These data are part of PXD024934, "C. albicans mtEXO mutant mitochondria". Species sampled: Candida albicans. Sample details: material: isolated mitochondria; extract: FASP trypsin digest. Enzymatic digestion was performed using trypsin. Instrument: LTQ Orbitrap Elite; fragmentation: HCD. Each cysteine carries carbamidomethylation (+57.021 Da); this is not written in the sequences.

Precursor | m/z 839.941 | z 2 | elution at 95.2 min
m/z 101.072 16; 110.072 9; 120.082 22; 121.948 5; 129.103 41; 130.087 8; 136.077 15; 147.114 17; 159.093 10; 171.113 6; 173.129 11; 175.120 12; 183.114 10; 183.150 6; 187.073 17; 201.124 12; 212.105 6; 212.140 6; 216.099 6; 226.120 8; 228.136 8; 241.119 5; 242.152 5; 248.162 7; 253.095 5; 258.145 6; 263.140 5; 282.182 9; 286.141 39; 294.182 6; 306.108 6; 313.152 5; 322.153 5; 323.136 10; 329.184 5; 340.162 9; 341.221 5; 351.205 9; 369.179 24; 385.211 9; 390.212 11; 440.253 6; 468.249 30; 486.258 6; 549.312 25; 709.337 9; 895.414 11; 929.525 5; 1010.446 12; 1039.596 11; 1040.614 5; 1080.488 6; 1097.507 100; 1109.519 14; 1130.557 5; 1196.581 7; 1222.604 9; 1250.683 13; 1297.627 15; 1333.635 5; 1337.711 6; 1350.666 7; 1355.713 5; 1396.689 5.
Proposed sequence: KTVQLVDWCPTGFK
Est. probability: 0.99
Monoisotopic mass: 1677.8549 Da | Share of listed intensity explained: 33% | Bonds covered: 10 of 13 | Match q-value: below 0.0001 | Neutral mass: 1677.867 Da
Peaks accounted for: y1-H2O (129.103), y5 (549.312), immonium F (120.082), y1 (147.114), immonium Q (101.072), y9 (1109.519), y8 (1010.446), y7 (895.414), immonium W (159.093), y3 (351.205), y10 (1222.604), y6 (709.337), y1-NH3 (130.087), y11 (1350.666), y2 (294.182), b4-NH3 (440.253), b2-H2O (212.140), y11-NH3 (1333.635), TVQ internal (329.184), VQL internal (341.221), b9 (1130.557)